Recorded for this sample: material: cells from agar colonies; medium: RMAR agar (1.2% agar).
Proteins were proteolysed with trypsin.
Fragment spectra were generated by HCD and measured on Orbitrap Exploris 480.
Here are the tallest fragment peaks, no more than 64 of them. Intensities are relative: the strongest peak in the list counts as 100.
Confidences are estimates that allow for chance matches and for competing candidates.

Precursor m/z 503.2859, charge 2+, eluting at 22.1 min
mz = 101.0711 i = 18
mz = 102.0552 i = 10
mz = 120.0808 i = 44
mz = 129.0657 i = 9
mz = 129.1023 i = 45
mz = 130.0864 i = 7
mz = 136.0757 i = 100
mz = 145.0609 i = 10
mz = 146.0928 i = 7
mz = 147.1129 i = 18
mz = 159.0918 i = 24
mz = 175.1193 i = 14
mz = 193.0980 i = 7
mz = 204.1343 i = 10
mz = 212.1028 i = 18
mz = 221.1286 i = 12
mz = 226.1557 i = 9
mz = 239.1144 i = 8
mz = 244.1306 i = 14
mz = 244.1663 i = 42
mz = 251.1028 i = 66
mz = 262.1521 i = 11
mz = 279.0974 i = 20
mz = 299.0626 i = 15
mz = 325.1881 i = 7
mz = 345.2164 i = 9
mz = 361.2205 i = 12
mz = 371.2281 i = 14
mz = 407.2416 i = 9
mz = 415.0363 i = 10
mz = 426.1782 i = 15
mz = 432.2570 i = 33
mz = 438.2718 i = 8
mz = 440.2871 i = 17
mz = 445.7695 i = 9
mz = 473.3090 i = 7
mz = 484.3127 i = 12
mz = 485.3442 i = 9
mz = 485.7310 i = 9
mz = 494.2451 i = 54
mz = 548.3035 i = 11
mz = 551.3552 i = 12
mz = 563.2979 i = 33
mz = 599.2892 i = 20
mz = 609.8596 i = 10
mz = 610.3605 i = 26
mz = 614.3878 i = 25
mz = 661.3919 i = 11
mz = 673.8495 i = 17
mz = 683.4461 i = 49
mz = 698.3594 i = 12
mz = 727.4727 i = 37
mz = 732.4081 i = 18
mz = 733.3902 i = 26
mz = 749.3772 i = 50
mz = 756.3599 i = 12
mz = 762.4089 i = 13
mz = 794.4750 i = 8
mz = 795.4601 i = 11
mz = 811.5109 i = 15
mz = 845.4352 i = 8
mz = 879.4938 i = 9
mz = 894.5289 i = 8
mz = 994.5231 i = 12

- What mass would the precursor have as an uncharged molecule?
  Applying (m/z − 1.00728) × 2 yields 1004.557 Da.

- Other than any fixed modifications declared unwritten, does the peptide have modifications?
  No, there is none to report.

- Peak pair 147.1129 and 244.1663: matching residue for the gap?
  The gap equals 97.0534 and corresponds to proline (P), which has a residue mass of 97.0528.

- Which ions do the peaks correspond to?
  {"y1": 147.1129, "y2": 244.1663, "y4": 485.3442, "y5": 614.3878, "y6": 727.4727, "y7++": 445.7695, "b2": 279.0974, "b6": 762.4089, "y1-H2O": 129.1023, "y1-NH3": 130.0864, "y2-H2O": 226.1557, "a2": 251.1028, "int(LEK)": 371.2281, "int(LEKL)": 484.3127, "immonium E": 102.0552, "immonium Y": 136.0757}

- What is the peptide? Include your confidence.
  DYLEKLPK (confidence 99%)
Likely co-fragmented peptide: QQWMAVSR, 2+, precursor 503.25. Ions: y1 175.1193, y2 262.1521, y3 361.2205, y4 432.2570, y5 563.2979, y6 749.3772